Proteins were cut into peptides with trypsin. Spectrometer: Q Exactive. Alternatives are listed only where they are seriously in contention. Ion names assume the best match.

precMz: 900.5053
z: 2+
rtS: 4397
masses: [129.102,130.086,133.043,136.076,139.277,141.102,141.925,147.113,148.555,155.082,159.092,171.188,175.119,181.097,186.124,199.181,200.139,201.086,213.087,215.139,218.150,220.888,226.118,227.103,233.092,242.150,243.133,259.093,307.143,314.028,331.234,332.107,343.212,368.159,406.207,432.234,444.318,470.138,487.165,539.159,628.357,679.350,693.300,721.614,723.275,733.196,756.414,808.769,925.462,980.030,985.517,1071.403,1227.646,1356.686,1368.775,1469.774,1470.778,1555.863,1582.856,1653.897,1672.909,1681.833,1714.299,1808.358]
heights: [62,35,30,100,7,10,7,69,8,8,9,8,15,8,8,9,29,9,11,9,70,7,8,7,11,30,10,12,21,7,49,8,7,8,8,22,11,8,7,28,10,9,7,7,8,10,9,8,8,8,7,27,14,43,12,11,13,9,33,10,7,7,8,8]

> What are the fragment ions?
147.11	y1
218.15	y2
331.23	y3
444.32	y4
1368.78	y13
432.23	b3
628.36	b5
756.41	b6
985.52	b9
1227.65	b11
1356.69	b12
1469.77	b13
1582.86	b14
1653.90	b15
129.10	y1-H2O
130.09	y1-NH3
200.14	y2-H2O
1470.78	b13 M+1

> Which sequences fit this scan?
1) FQRPVQGATLEEILAK - 0.99

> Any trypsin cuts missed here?
Count: 0.

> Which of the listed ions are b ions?
b3, b5, b6, b9, b11, b12, b13, b14 and b15.

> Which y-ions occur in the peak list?
y1, y2, y3, y4 and y13.